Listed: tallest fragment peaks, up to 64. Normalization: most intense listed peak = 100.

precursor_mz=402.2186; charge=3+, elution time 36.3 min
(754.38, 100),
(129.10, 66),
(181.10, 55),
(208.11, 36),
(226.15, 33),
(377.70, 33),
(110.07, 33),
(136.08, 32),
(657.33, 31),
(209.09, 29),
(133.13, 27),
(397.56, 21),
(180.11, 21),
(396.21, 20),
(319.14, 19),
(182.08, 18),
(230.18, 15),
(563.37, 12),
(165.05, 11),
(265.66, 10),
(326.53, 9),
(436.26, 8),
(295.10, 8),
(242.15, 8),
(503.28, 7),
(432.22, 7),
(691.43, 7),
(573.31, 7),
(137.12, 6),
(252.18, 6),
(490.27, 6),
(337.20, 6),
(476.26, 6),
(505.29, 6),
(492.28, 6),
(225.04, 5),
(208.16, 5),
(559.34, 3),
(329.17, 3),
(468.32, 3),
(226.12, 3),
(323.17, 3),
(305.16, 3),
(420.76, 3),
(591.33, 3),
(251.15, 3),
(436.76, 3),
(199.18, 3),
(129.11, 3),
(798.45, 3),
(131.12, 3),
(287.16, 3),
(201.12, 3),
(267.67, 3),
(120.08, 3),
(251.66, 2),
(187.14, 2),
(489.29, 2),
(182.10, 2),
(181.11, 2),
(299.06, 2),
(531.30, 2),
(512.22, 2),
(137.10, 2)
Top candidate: QPPKPPQIHY (confidence 99%)
Molecular formula: C57H85N15O14; Theoretical neutral mass: 1203.6400 Da; Matched intensity: 57%; Backbone bonds with an ion: 7 of 9; Precursor neutral mass: 1203.634 Da; Order not fixed by the main ion series: Q1-P2, P6-Q7
Identified fragments: immonium H = 110.07 | immonium Y = 136.08 | y1 = 182.08 | b2-18 = 208.11 | b2-17 = 209.09 | b2 = 226.12 | PK internal = 226.15 | QI internal = 242.15 | IH internal = 251.15 | b5-18^2 = 265.66 | b3-18 = 305.16 | y2 = 319.14 | b3 = 323.17 | y5^2 = 329.17 | y6^2 = 377.70 | p-18^3 = 396.21 | y3 = 432.22 | PPQI internal = 436.26 | PQIH internal = 476.26 | y8^2 = 490.27 | b9-18^2 = 503.28 | PPQIH internal = 573.31 | y5 = 657.33 | y6 = 754.38

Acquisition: Sample from Homo sapiens. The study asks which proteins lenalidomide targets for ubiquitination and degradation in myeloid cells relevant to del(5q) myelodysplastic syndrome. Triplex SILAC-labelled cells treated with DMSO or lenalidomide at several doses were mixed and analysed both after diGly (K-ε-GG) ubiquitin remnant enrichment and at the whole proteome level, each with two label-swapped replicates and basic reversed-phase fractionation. Experimental condition: extract: whole proteome; method: triplex SILAC (light/medium/heavy), basic reversed-phase fractionation, Q Exactive; silac mix: light lenalidomide 1 uM, medium lenalidomide 10 uM, heavy DMSO; fraction: 22. The fragments were produced by HCD.